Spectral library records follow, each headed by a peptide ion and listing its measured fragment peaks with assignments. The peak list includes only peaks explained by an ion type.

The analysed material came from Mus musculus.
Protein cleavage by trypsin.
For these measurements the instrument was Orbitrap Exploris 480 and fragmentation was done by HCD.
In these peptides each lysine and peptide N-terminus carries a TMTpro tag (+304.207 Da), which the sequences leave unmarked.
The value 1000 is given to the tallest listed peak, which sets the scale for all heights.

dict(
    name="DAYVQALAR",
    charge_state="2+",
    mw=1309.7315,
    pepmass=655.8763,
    mz_array=np.array([136.076, 158.093, 175.120, 229.131, 246.157, 299.173, 305.215, 313.188, 342.215, 359.242, 391.199, 413.253, 420.243, 430.279, 462.237, 491.281, 541.312, 558.338, 626.351, 725.418, 753.414, 820.471, 881.474, 891.509, 952.510, 1065.596]),
    intensity_array=np.array([100, 100, 582, 134, 64, 50, 109, 47, 46, 41, 28, 27, 214, 93, 45, 120, 54, 95, 45, 33, 275, 80, 207, 1000, 174, 31]),
    label=["Imm-Y", "y1-NH3", "y1", "y2-NH3", "y2", "VQA internal", "tag ion", "QAL internal", "y3-NH3", "y3", "YVQ internal", "y4-NH3", "b1", "y4", "AYVQ internal", "b2", "y5-NH3", "y5", "a3", "a4", "b4", "y7", "b5", "y8", "b6", "b7"]
)
Chance of being right: 99%

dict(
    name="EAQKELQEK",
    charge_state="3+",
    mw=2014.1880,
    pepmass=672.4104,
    mz_array=np.array([305.215, 406.264, 434.259, 451.322, 505.297, 580.365, 597.855, 633.356, 666.738, 690.412, 708.425, 709.429, 821.510, 950.554, 1194.708]),
    intensity_array=np.array([821, 299, 1000, 948, 169, 347, 334, 322, 193, 172, 318, 364, 379, 206, 240]),
    label=["tag ion", "a1", "b1", "y1", "b2", "y2", "b5++", "b3", "precursor-NH3+++", "y3-H2O", "y3", "b7-H2O++", "y4", "y5", "b5"]
)
Chance of being right: 90%

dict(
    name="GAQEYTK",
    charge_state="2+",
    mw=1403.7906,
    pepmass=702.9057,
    mz_array=np.array([305.216, 362.238, 433.275, 451.321, 552.370, 561.335, 662.384, 672.359, 690.379, 715.432, 825.446, 853.440, 954.488]),
    intensity_array=np.array([616, 541, 318, 1000, 722, 750, 293, 326, 974, 686, 380, 455, 300]),
    label=["tag ion", "b1", "b2", "y1", "y2", "b3", "a4", "b4-H2O", "b4", "y3", "a5", "b5", "b6"]
)
Chance of being right: 98%

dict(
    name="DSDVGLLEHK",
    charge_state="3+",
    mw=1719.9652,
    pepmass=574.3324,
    mz_array=np.array([215.140, 243.135, 249.100, 267.110, 294.695, 305.215, 350.211, 359.216, 415.759, 420.243, 451.322, 472.300, 507.277, 550.347, 588.382, 622.304, 693.379, 699.415, 717.425, 721.373, 778.395, 830.511, 863.485, 891.480, 1000.618, 1004.563, 1133.609]),
    intensity_array=np.array([35, 43, 60, 74, 463, 150, 132, 54, 62, 104, 743, 33, 41, 46, 432, 705, 35, 98, 203, 138, 1000, 135, 154, 533, 47, 114, 110]),
    label=["LE-CO internal", "LE internal", "EH-H2O internal", "EH internal", "y2++", "tag ion", "y3-H2O++", "y3++", "y4++", "b1", "y1", "y5++", "b2", "y7++", "y2", "b3", "a4", "y3-H2O", "y3", "b4", "b5", "y4", "a6", "b6", "y6", "b7", "b8"]
)
Chance of being right: 99%

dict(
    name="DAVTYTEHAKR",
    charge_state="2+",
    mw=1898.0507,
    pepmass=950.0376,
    mz_array=np.array([175.120, 305.216, 420.243, 491.281, 590.350, 607.423, 678.464, 691.399, 740.418, 798.495, 815.522, 854.464, 941.031, 941.526, 944.563, 1045.615, 1084.555, 1208.674, 1221.608, 1309.733, 1408.794, 1479.830]),
    intensity_array=np.array([562, 138, 915, 537, 455, 130, 162, 341, 381, 268, 830, 204, 135, 523, 202, 299, 238, 271, 126, 721, 241, 1000]),
    label=["y1", "tag ion", "b1", "b2", "b3", "y2", "y3", "b4", "y10++", "y4-NH3", "y4", "b5", "precursor-H2O++", "precursor-NH3++", "y5", "y6", "b7", "y7", "b8", "y8", "y9", "y10"]
)
Chance of being right: 99%

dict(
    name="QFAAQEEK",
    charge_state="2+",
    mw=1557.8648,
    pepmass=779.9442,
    mz_array=np.array([305.215, 405.280, 433.275, 451.322, 552.348, 580.341, 580.371, 623.386, 651.382, 691.397, 694.424, 709.408, 722.418, 771.434, 819.456, 820.442, 822.482, 837.468, 850.479, 908.505, 951.526, 979.525, 1080.571, 1108.563, 1126.615]),
    intensity_array=np.array([416, 277, 1000, 556, 168, 536, 297, 116, 821, 61, 92, 408, 614, 156, 68, 111, 149, 354, 454, 503, 82, 527, 64, 249, 343]),
    label=["tag ion", "a1", "b1", "y1", "a2", "b2", "y2", "a3", "b3", "y3-H2O", "a4", "y3", "b4", "precursor-NH3++", "y4-H2O", "y4-NH3", "a5", "y4", "b5", "y5", "a6", "b6", "a7", "b7", "y7"]
)
Chance of being right: 99%